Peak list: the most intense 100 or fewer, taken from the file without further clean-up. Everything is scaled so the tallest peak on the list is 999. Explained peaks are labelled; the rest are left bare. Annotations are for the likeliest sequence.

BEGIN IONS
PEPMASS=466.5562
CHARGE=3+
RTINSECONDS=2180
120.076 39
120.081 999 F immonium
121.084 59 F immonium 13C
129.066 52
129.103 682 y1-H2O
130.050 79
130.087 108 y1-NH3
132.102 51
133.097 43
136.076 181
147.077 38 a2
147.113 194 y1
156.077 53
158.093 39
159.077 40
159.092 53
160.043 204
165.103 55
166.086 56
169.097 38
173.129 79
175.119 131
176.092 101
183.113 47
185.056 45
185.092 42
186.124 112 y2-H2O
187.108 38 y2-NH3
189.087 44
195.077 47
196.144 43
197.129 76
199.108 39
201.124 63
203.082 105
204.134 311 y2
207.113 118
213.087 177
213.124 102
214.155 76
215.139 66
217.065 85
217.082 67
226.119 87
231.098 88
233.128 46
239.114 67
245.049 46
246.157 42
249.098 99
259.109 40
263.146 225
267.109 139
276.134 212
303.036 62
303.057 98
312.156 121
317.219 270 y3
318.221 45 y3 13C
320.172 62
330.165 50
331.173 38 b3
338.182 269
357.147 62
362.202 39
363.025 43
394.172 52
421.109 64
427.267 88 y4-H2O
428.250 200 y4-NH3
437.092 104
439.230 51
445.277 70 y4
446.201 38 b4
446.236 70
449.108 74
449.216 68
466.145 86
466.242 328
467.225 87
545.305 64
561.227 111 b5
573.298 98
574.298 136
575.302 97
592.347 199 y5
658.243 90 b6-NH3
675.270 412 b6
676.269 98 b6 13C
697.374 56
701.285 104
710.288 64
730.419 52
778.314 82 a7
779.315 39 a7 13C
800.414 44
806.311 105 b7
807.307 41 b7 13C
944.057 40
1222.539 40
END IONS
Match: SSRDDNMFQIGK
Match probability: 0.99
Next best: none in contention
Mods: none; Elemental formula: C57H92N18O21S; Monoisotopic mass: 1396.6405 Da; Precursor error: +4.5 ppm; Backbone bonds with an ion: 9 of 11; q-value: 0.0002; Taxon: Homo sapiens; Precursor neutral mass: 1396.647 Da; Peptide ends: one end was not made by the enzyme; Stretches of unproven order: S1-R3

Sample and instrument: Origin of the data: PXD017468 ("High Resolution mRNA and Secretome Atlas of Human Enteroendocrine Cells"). The material is from Homo sapiens. Sample details: material: organoid conditioned medium; treatment: forskolin; dose: 10 µM; time: 24 h secretion after 5 days differentiation; extract: 10 kDa filtrate, endogenous peptides. The digestion used trypsin. Fragmentation was carried out by HCD, with Q Exactive HF as the instrument.